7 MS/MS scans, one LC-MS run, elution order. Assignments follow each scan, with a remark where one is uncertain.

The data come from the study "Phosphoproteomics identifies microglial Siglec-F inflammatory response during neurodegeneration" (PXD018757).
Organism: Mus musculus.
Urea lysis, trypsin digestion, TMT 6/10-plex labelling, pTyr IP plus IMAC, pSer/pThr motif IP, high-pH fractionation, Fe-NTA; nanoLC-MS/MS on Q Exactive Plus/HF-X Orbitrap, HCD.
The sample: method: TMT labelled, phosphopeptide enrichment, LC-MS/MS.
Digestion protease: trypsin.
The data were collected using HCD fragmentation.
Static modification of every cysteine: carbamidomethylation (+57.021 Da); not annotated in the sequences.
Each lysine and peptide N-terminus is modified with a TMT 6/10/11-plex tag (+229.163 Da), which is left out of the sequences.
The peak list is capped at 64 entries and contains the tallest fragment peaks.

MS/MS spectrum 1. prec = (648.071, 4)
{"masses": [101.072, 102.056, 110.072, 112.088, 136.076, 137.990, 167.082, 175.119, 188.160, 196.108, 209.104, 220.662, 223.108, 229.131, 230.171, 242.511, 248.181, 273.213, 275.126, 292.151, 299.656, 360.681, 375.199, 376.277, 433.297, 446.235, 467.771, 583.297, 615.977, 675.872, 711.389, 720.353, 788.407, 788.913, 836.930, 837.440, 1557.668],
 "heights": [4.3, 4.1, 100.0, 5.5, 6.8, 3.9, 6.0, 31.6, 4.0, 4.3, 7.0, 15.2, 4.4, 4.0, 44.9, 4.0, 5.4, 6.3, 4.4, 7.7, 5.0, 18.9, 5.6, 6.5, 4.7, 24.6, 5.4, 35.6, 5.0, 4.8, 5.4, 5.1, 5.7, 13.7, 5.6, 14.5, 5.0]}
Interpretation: LSYAGGRPPSY[+79.9663]AGSPVHHAAER (confidence 35%); LSYAGGRPPSYAGS[+79.9663]PVHHAAER (confidence 25%); LSYAGGRPPS[+79.9663]YAGSPVHHAAER (confidence 15%); LS[+79.9663]YAGGRPPSYAGSPVHHAAER (confidence 5%)
Protein's organism: Mus musculus
Assignments under the best match: 102.056 imm E; 110.072 imm H; 112.088 imm R-NH3; 136.076 imm Y; 175.119 y(1); 209.104 internal HA; 230.171 cleaved tag; 275.126 internal HH; 292.151 y(5)++; 360.681 y(6)++; 375.199 y(3); 446.235 y(4); 467.771 b(7)++; 583.297 y(5); 720.353 y(6)

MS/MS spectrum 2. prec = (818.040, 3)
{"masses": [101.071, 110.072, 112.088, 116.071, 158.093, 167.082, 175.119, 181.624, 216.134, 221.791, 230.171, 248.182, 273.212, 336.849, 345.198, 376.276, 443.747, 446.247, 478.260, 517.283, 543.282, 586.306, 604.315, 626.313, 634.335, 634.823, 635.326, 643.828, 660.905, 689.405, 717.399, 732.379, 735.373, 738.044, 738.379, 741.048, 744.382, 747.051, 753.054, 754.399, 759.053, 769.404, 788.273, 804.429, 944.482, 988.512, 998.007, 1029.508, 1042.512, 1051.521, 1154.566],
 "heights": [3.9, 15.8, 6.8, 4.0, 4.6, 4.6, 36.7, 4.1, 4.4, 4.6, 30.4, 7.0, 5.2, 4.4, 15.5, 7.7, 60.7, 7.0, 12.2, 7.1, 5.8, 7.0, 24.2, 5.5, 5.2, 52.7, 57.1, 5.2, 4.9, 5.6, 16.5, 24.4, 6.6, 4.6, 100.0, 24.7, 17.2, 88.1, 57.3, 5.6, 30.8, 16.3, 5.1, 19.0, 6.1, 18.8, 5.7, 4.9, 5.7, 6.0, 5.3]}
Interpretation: DTASLSTT[+79.9663]PSES[+79.9663]PRAQATSR (confidence 65%); DTASLST[+79.9663]TPSES[+79.9663]PRAQATSR (confidence 15%); DTASLSTTPS[+79.9663]ES[+79.9663]PRAQATSR (confidence 10%)
Protein's organism: Mus musculus
Assignments under the best match: 101.071 imm Q; 112.088 imm R-NH3; 158.093 y(1)-NH3; 175.119 y(1); 230.171 cleaved tag; 345.198 b(1); 443.747 y(8)++; 446.247 b(2); 478.260 y(9)-H3PO4++; 517.283 b(3); 586.306 b(4)-H2O; 604.315 b(4); 634.823 y(12)-H3PO4++; 635.326 y(12)-H3PO4++ isotope; 689.405 a(5); 717.399 b(5); 804.429 b(6); 988.512 b(8)-H3PO4

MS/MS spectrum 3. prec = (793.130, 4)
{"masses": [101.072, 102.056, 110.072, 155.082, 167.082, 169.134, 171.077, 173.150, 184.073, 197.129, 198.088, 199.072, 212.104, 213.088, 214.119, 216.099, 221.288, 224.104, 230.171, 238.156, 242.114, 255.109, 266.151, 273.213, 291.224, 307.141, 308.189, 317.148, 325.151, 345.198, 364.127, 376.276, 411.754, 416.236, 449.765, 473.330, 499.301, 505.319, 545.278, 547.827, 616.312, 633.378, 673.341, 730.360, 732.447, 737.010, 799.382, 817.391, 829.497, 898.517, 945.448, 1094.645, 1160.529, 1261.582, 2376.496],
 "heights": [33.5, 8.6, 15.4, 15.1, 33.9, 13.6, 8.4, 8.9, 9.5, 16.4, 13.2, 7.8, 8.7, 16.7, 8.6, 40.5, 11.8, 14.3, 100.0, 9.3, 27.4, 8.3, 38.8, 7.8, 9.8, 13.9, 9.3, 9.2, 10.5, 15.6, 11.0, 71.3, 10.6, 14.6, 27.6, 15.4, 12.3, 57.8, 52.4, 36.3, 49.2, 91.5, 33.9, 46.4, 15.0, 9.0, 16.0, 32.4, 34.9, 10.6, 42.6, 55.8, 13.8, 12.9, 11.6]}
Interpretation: DAEAGGSQSQTPGSTASSEPVS[+79.9663]PVQEK (confidence 99%)
Intensity explained: 78%
Cleavages seen: 14 of 26
Protein's organism: Mus musculus
Stretches of unproven order: S9-T11, P12-S22
Assignments: 101.072 imm Q; 102.056 imm E; 155.082 internal PG; 169.134 internal PV-CO; 197.129 internal PV; 198.088 internal SQ-H2O; 216.099 internal SQ; 224.104 internal PGS-H2O; 230.171 cleaved tag; 242.114 internal PGS; 308.189 y(3)-H2O++; 317.148 internal SQT; 345.198 b(1); 364.127 internal PVS[+79.9663]; 376.276 y(1); 416.236 b(2); 449.765 y(6)-H3PO4++; 499.301 y(7)-H3PO4++; 505.319 y(2); 545.278 b(3); 547.827 y(8)-H3PO4++; 616.312 b(4); 633.378 y(3); 673.341 b(5); 730.360 b(6); 732.447 y(4); 799.382 b(7)-H2O; 817.391 b(7); 829.497 y(5); 898.517 y(6)-H3PO4; 945.448 b(8); 1094.645 y(8)-H3PO4; 1261.582 b(11)

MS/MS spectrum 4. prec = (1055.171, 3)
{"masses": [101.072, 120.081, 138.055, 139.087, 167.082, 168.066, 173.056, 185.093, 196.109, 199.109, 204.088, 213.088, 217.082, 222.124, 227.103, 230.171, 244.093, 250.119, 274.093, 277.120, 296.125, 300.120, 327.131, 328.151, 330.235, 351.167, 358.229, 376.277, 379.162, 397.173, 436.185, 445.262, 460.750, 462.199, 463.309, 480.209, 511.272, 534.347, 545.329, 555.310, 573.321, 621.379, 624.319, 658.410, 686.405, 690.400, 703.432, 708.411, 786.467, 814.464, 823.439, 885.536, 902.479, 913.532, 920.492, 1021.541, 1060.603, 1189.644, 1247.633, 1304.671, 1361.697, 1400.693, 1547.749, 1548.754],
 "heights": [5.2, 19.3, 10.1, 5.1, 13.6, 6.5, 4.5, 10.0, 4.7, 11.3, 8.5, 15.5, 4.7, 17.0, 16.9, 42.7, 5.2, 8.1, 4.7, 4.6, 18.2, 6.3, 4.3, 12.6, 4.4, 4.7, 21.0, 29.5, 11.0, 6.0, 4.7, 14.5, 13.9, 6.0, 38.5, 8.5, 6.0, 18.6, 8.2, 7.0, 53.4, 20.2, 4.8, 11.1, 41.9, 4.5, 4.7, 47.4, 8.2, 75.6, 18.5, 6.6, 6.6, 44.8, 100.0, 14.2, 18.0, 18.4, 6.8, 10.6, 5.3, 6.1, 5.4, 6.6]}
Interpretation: QSQIQVFEDGADTTS[+79.9663]PETPDSSASK (confidence 70%); QSQIQVFEDGADT[+79.9663]TSPETPDSSASK (confidence 15%); QSQIQVFEDGADTT[+79.9663]SPETPDSSASK (confidence 15%)
Protein's organism: Mus musculus
Assignments under the best match: 101.072 imm Q; 120.081 imm F; 173.056 internal DG; 185.093 internal PD-CO; 199.109 internal TP; 213.088 internal PD; 217.082 internal DT; 227.103 internal PE; 230.171 cleaved tag; 244.093 internal DGA; 277.120 internal FE; 300.120 internal PDS; 328.151 internal PET; 330.235 a(1); 358.229 b(1); 376.277 y(1); 445.262 b(2); 460.750 y(7)++; 463.309 y(2); 511.272 y(8)++; 534.347 y(3); 545.329 a(3); 555.310 b(3)-H2O; 573.321 b(3); 621.379 y(4); 624.319 y(10)++; 658.410 a(4); 686.405 b(4); 690.400 y(5)-H2O; 708.411 y(5); 786.467 a(5); 814.464 b(5); 823.439 y(6); 885.536 a(6); 902.479 y(7)-H2O; 913.532 b(6); 920.492 y(7); 1021.541 y(8); 1060.603 b(7); 1189.644 b(8); 1247.633 y(10); 1304.671 b(9); 1361.697 b(10); 1547.749 b(12); 1548.754 b(12) isotope

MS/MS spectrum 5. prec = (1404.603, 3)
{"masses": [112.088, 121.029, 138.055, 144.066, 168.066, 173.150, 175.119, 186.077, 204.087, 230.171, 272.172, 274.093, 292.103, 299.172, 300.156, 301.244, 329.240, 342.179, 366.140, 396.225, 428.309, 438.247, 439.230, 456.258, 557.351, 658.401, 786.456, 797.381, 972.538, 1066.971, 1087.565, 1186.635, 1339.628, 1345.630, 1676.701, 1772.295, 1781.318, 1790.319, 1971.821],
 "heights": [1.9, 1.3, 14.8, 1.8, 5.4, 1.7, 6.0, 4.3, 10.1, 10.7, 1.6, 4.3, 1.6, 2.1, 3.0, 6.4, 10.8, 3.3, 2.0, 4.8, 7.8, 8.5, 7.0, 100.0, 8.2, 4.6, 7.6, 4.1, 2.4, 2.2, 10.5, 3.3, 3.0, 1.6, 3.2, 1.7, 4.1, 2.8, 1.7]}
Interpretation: VVETQWDVSSAAS[+79.9663]PESPEECARPEEPAS[+79.9663]PEDPPSR (confidence 30%); VVETQWDVSSAASPES[+79.9663]PEECARPEEPAS[+79.9663]PEDPPSR (confidence 25%); VVETQWDVS[+79.9663]SAASPESPEECARPEEPAS[+79.9663]PEDPPSR (confidence 10%); VVETQWDVSS[+79.9663]AASPESPEECARPEEPAS[+79.9663]PEDPPSR (confidence 10%)
Assignments under the best match: 112.088 imm R-NH3; 175.119 y(1); 230.171 cleaved tag; 301.244 a(1); 329.240 b(1); 342.179 y(3)-NH3; 428.309 b(2); 438.247 y(4)-H2O; 439.230 y(4)-NH3; 456.258 y(4); 557.351 b(3); 658.401 b(4); 786.456 b(5); 797.381 y(7); 972.538 b(6); 1087.565 b(7); 1186.635 b(8); 1772.295 b(30)-H3PO4++

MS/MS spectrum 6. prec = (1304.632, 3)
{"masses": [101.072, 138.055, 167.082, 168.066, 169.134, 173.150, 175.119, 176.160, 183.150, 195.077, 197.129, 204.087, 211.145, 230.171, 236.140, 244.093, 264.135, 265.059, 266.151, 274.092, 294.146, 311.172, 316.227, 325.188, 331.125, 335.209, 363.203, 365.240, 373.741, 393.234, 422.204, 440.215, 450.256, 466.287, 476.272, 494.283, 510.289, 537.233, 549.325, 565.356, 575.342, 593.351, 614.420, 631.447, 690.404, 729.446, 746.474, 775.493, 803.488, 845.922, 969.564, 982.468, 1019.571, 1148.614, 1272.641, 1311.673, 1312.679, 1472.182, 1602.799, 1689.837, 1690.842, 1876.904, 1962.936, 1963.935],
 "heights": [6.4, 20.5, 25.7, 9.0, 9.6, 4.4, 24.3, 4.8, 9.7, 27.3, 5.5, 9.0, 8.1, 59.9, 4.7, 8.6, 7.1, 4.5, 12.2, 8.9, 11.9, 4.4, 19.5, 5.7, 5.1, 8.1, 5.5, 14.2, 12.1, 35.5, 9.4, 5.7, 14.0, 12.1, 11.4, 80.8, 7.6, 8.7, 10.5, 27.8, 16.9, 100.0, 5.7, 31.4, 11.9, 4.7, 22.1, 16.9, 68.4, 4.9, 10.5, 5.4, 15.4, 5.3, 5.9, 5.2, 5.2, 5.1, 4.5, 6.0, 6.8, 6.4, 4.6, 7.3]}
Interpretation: YTVPLPS[+79.9663]PVQDSENLSGESGSFYEGTDDKVR (confidence 95%)
Intensity explained: 76%
Cleavages seen: 14 of 30
Protein's organism: Mus musculus
Stretches of unproven order: P6-L15, S16-E18, G20-F22, G25-D27, K29-V30
Assignments: 101.072 imm Q; 169.134 internal VP-CO; 175.119 y(1); 183.150 internal PL-CO; 197.129 internal VP; 211.145 internal PL; 230.171 cleaved tag; 244.093 internal QD; 265.059 internal PS[+79.9663]; 316.227 y(3)++; 325.188 internal PVQ; 331.125 internal QDS; 365.240 a(1); 373.741 y(4)++; 393.234 b(1); 440.215 internal PVQD; 466.287 a(2); 476.272 b(2)-H2O; 494.283 b(2); 510.289 y(7)++; 565.356 a(3); 575.342 b(3)-H2O; 593.351 b(3); 614.420 y(3)-NH3; 631.447 y(3); 690.404 b(4); 729.446 y(4)-NH3; 746.474 y(4); 775.493 a(5); 803.488 b(5); 969.564 b(7)-H3PO4; 1019.571 y(7); 1148.614 y(8); 1311.673 y(9); 1312.679 y(9) isotope; 1602.799 y(12); 1689.837 y(13); 1690.842 y(13) isotope; 1962.936 y(16); 1963.935 y(16) isotope

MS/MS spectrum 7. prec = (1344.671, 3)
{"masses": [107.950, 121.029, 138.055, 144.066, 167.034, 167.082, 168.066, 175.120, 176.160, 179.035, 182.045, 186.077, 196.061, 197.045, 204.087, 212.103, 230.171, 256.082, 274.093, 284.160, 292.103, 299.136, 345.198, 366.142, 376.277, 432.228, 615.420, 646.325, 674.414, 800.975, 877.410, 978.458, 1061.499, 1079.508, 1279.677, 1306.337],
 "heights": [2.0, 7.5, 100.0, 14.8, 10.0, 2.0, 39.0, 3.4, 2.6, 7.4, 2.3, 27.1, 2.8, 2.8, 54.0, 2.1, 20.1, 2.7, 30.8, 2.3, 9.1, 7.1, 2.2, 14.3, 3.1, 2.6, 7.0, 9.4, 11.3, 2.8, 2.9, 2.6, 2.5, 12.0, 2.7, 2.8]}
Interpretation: DSVDSGSTTPNSPVSESALCIPSS[+79.9663]PKYDTLIIR (confidence 55%); DSVDSGSTTPNS[+79.9663]PVSESALCIPSSPKYDTLIIR (confidence 10%); DSVDSGSTTPNSPVSESALCIPS[+79.9663]SPKYDTLIIR (confidence 10%)
Assignments under the best match: 175.120 y(1); 230.171 cleaved tag; 345.198 b(1); 432.228 b(2); 615.420 y(5); 646.325 b(4); 674.414 y(9)++; 800.975 y(12)-H3PO4++; 877.410 b(7); 978.458 b(8); 1061.499 b(9)-H2O; 1079.508 b(9)